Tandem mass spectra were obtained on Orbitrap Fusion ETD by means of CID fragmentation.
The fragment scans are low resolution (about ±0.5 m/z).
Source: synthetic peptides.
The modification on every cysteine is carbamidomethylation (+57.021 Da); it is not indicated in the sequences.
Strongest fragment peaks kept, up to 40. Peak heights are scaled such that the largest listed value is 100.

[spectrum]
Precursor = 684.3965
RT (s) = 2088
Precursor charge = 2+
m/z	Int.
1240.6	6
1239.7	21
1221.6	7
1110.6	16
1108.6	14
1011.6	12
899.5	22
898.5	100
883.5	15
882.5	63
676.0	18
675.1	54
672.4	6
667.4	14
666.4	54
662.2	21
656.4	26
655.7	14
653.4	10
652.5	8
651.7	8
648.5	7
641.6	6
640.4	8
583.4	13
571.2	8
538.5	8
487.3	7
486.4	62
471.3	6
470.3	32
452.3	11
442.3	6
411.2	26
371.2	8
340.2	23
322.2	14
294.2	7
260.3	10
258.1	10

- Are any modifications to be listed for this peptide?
  No, none.

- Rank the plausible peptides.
  - KEVIPISDPELK (firm)

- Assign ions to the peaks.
  898.5 y8
882.5 b8
486.4 y4
675.1 parent-H2O++
470.3 b4
340.2 b3-NH3
899.5 y8 iso1
1239.7 y11
1110.6 y10
883.5 b8 iso1
1108.6 b10
583.4 y5-H2O
1011.6 y9
452.3 b4-H2O
260.3 y2
258.1 b2
652.5 a6
371.2 y3-H2O
487.3 y4 iso1
471.3 b4 iso1
1240.6 y11 iso1
442.3 a4

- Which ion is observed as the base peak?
  The signal at m/z 898.5 corresponds to y8, namely the last 8 residues (PISDPELK), charge 1+.

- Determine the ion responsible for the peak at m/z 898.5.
  m/z 898.5 is identified as y8, representing the last 8 residues (PISDPELK), charge 1+.

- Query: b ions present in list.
  b2, b4, b8 and b10.